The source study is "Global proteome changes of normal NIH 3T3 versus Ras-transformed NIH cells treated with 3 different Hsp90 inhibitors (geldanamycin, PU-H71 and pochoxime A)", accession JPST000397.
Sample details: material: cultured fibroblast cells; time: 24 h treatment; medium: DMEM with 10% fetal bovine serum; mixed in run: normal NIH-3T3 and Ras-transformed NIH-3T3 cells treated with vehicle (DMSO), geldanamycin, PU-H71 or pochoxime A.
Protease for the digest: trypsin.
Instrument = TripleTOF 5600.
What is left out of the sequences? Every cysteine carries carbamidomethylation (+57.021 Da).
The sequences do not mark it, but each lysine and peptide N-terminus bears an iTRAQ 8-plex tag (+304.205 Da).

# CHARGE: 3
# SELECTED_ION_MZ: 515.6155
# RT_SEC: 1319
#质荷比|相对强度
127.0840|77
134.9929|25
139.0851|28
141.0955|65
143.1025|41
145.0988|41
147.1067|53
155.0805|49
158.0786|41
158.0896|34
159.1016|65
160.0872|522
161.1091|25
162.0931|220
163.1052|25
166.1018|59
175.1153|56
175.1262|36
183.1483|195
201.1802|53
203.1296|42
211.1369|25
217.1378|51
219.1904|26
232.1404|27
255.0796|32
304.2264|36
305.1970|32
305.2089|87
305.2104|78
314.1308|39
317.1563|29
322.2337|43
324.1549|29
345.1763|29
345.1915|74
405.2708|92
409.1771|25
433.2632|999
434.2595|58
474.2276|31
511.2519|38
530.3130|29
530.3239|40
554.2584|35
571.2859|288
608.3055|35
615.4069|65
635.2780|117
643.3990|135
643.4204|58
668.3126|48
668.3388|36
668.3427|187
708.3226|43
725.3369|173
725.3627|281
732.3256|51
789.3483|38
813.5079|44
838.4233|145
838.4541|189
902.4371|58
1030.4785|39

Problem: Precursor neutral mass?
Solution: Mass (neutral) 1543.825 Da, computed as (m/z − 1.00728) × 3.

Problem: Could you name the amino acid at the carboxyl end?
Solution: Arginine, written R.

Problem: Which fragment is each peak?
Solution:
m/z 158.0896: y1-NH3
m/z 175.1153: y1
m/z 305.2104: whole tag
m/z 314.1308: internal-PES
m/z 324.1549: internal-PPE
m/z 405.2708: a1
m/z 409.1771: y3
m/z 433.2632: b1
m/z 474.2276: y4-CH4SO
m/z 530.3239: b2
m/z 615.4069: a3
m/z 635.2780: y5
m/z 643.3990: b3
m/z 732.3256: y6
m/z 789.3483: y7
m/z 813.5079: b5
m/z 902.4371: y8

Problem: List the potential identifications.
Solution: QPLLGPPESM[Oxidation]R - almost certain, 99%

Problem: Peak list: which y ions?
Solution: y1, y3, y5, y6, y7 and y8.